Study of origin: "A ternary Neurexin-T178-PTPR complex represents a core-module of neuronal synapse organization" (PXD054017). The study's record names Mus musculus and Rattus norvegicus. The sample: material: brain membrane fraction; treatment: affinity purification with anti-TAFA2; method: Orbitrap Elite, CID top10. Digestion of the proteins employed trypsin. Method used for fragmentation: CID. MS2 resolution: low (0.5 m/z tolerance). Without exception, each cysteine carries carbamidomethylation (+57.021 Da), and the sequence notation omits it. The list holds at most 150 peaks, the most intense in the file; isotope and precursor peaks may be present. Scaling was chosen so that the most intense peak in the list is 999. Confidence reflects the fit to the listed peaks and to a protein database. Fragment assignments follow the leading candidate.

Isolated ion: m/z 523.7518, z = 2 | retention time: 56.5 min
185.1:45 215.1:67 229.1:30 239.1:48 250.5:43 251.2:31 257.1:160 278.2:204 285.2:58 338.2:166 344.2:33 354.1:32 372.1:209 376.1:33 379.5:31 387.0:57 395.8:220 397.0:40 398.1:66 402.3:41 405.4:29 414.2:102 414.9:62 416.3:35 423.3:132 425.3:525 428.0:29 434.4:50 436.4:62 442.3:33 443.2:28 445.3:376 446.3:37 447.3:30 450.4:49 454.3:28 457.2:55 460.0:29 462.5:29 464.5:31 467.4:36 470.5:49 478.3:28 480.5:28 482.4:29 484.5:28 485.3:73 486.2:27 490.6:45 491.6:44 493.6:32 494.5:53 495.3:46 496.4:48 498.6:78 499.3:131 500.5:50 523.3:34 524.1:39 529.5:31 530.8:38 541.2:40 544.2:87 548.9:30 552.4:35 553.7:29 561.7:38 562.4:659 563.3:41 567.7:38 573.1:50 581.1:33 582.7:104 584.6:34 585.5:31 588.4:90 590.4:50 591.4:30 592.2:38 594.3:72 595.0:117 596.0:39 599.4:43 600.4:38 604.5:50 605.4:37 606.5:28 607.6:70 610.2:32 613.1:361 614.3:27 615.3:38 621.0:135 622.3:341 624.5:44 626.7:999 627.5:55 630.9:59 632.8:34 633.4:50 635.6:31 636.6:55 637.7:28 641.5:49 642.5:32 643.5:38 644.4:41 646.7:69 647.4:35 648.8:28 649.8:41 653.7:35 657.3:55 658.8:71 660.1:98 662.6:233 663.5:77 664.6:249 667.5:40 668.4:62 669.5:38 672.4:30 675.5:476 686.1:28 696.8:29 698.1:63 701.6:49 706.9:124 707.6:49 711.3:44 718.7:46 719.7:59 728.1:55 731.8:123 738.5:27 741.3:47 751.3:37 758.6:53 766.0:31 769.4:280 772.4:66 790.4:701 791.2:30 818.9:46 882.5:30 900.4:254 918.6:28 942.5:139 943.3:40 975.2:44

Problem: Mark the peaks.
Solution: 278.2 y2 | 425.3 y3 | 562.4 y4 | 675.5 y5 | 338.2 y5++ | 790.4 y6 | 395.8 y6++ | 445.3 y7++ | 257.1 b2 | 372.1 b3 | 485.3 b4 | 622.3 b5 | 769.4 b6 | 900.4 b7 | 772.4 y6-H2O | 239.1 b2-H2O | 354.1 b3-H2O | 344.2 a3 | 486.2 b4 iso1 | 563.3 y4 iso1

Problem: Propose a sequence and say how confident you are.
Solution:
- (fo)-EVDLHFMK (prob. 85%)

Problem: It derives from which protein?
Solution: Sodium-driven chloride bicarbonate exchanger (Slc4a10, Q5DTL9, Mus musculus), residues 316 to 323 (shared; other genes: 1).

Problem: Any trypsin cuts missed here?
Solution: The peptide contains none.